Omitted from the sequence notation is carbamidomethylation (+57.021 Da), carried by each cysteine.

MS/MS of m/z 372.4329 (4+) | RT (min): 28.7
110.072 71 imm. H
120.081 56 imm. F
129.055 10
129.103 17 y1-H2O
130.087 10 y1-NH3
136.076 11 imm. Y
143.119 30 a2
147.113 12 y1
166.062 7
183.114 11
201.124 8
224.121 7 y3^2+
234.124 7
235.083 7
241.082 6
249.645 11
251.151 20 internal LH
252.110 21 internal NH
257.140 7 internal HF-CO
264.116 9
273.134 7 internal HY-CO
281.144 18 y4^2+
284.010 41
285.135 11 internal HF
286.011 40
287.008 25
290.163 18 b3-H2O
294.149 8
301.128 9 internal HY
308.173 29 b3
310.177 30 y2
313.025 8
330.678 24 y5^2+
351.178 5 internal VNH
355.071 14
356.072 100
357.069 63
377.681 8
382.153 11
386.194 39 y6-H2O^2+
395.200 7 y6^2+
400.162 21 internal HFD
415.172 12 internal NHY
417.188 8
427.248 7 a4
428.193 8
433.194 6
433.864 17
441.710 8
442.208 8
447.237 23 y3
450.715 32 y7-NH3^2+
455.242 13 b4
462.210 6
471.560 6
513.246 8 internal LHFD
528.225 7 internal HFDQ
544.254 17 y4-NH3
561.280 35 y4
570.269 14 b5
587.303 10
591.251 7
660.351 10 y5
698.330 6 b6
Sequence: GLHFDQEVNHYK
Probability correct: 99%
Mods: none
Formula: C67H95N19O20
Precursor mass error: +1.6 ppm
Bond coverage: 9 of 11
Neutral mass: 1485.702 Da
Residues whose order the peaks leave open: G1-H3

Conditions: Sample species: Homo sapiens. Fragmentation method: HCD.